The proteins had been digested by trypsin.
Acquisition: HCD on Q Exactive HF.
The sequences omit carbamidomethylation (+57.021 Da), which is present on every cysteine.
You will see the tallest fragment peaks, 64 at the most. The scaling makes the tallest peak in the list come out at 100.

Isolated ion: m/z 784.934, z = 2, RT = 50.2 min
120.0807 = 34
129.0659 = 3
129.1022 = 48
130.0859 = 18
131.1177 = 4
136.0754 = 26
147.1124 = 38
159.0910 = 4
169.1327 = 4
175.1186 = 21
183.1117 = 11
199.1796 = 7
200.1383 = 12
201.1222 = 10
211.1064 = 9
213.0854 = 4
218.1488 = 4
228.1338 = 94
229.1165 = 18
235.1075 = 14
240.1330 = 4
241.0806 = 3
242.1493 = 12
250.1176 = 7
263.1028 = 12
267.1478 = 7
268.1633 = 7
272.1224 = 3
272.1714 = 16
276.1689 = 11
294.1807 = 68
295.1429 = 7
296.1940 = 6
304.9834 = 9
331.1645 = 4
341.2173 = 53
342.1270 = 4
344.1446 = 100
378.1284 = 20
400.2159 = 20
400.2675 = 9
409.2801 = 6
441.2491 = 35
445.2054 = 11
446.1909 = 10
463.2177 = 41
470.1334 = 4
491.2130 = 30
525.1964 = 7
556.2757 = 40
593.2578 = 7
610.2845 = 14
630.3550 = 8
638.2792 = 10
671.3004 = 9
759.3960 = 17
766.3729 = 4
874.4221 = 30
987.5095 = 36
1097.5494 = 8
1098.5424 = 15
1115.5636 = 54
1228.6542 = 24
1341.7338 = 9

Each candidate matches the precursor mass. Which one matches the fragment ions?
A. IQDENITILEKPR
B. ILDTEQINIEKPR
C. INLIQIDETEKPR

Answer: C
Matched b and y ions: 4 for A, 3 for B and 12 for C.

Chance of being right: 0.99
Ions assigned: {"175.12": "y1", "200.14": "a2", "211.11": "b2-NH3", "228.13": "b2", "272.17": "y2", "341.22": "b3", "400.27": "y3", "630.36": "y5", "759.40": "y6", "874.42": "y7", "987.51": "y8", "1097.55": "y9-H2O", "1098.54": "y9-NH3", "1115.56": "y9", "1228.65": "y10", "1341.73": "y11"}